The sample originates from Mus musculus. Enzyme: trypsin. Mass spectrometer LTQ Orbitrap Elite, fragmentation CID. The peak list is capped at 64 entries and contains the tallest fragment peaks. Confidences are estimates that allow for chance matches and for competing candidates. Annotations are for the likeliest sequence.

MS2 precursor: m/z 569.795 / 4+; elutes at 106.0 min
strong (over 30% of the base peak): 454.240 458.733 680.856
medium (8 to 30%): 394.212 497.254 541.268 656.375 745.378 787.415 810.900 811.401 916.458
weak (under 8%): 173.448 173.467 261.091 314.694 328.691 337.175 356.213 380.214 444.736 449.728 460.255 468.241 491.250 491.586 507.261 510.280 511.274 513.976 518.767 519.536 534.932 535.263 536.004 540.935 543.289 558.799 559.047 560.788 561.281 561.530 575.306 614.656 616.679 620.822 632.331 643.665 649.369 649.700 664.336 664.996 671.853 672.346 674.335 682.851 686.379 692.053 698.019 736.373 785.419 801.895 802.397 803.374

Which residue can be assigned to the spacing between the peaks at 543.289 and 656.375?
Subtraction gives 113.086, which matches the residue mass of leucine or isoleucine (L/I) (113.084).

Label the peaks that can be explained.
680.86: y11(2+) | 454.24: y11(3+) | 458.73: b8(2+) | 916.46: b8 | 745.38: y12(2+) | 656.38: b6 | 787.42: b7 | 541.27: y13(3+) isotope | 394.21: b7(2+) | 811.40: y13(2+) isotope | 810.90: y13(2+) | 497.25: y12(3+) | 540.94: y13(3+) | 518.77: y8(2+) | 736.37: y12-18(2+) | 543.29: b5 | 672.35: y11-17(2+) | 449.73: b8-18(2+) | 620.82: b11(2+) | 328.69: b6(2+) | 632.33: y10(2+) | 671.85: y11-18(2+) | 261.09: int(ME) | 575.31: y9(2+) | 468.24: y7(2+) | 337.18: y5(2+) | 510.28: y4 | 507.26: b9(2+) | 801.90: y13-18(2+)

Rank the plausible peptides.
LRASDIMEPNLTYVYPHTR
Assignment confidence: confident, 99%
Next best: none

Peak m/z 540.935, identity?
For m/z 540.935, the assignment is y13(3+): the last 13 residues (MEPNLTYVYPHTR), charge 3+.

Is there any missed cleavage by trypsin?
Yes: after R2 (1 in all).

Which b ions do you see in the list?
b5, b6, b7, b8, b9 and b11.